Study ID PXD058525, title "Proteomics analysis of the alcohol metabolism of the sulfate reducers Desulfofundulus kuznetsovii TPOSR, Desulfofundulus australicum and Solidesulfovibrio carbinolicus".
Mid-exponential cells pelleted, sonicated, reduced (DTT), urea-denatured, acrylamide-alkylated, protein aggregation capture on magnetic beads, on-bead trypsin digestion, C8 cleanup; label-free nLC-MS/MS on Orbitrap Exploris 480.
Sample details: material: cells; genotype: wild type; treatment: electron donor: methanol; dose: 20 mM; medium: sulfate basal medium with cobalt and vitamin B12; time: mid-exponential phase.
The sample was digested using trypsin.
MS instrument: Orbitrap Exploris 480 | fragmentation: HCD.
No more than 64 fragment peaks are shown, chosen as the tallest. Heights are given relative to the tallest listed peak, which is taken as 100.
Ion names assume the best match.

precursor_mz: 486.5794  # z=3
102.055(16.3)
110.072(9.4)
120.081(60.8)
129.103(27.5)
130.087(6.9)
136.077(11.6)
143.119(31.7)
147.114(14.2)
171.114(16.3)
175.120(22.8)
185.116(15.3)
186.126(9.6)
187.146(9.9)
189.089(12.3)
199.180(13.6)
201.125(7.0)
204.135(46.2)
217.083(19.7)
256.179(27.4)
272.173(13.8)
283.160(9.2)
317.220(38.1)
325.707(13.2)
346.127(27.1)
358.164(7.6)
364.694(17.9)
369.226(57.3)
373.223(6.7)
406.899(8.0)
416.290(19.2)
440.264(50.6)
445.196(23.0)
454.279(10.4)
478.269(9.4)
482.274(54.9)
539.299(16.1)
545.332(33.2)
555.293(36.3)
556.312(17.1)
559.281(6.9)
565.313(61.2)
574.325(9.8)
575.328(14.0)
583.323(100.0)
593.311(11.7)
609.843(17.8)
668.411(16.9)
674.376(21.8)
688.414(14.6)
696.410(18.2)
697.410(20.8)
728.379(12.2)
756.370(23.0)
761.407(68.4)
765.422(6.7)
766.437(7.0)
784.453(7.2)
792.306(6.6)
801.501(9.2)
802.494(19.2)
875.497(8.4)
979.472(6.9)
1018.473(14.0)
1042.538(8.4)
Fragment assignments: 175.120 y1 +R; 272.173 y2 +P; 369.226 y3 +P; 185.116 y3++; 440.264 y4 +A; 555.293 y5 +D; 979.472 y9; 593.311 b6; 756.370 b7 +Y; 1018.473 b9 +FD; 199.180 a2; 565.313 a6; 728.379 a7; 110.072 imm H; 120.081 imm F; 136.077 imm Y
Suggested sequence: ILDHGGYFDAPPR (99%)
PTMs: none
Molecular formula: C67H96N18O19
Monoisotopic mass: 1456.7099 Da
Error: +4.4 ppm
Share of listed intensity explained: 31%
Cleavages seen: 8 of 12
Protein match: Glutamine synthetase (C3Y92_17390, A0A4P6HRP6)
Residues: 148-160
Measured neutral mass: 1456.716 Da
Residues the ladder does not order: I1-H4
Apparently also in the isolation window: RVPETLSEEVIGK (3+), giving 147.114 y1; 204.135 y2; 256.179 b2; 317.220 y3; 416.290 y4; 482.274 b4; 545.332 y5; 583.323 b5; 674.376 y6; 696.410 b6; 761.407 y7